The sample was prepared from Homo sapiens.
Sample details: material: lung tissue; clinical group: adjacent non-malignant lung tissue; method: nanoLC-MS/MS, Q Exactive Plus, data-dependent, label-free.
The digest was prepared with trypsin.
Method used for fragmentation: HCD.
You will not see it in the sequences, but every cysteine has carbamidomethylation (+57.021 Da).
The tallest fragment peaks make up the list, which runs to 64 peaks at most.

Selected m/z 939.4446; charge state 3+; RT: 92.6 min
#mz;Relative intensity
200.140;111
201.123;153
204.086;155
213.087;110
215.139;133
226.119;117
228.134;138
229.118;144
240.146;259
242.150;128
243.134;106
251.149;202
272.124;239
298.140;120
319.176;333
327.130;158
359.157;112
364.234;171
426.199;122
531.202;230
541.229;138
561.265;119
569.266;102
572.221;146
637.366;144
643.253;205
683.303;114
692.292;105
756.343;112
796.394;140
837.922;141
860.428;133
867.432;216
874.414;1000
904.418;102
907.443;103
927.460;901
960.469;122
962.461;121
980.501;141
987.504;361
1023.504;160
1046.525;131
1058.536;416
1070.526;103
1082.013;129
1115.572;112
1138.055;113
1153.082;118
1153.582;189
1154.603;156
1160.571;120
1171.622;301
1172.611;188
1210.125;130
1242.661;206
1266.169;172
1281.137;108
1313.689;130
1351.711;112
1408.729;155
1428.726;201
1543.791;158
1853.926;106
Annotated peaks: 201.123 internal IS; 213.087 internal PD; 272.124 b2; 319.176 y3; 327.130 internal PDN; 359.157 b3; 426.199 internal PDNV; 531.202 b5; 541.229 internal PDNVD; 569.266 y5; 874.414 y8; 927.460 y18^2+; 987.504 y9; 1058.536 y10; 1154.603 y11-17; 1171.622 y11; 1242.661 y12; 1313.689 y13; 1428.726 y14; 1853.926 y18
Candidate: [Carbamyl]-N[Deamidated]ISDGFDGIPDNVDAALALPAHSYSGR
How sure: secure
Modified residues: carbamylation on the N-terminus and deamidation on N1; Elemental formula: C121H182N34O44; Theoretical neutral mass: 2815.3049 Da; Bond coverage: 13 of 26; Protein match: Vitronectin (VTN, P04004); Residues: 242-268; Precursor neutral mass: 2815.312 Da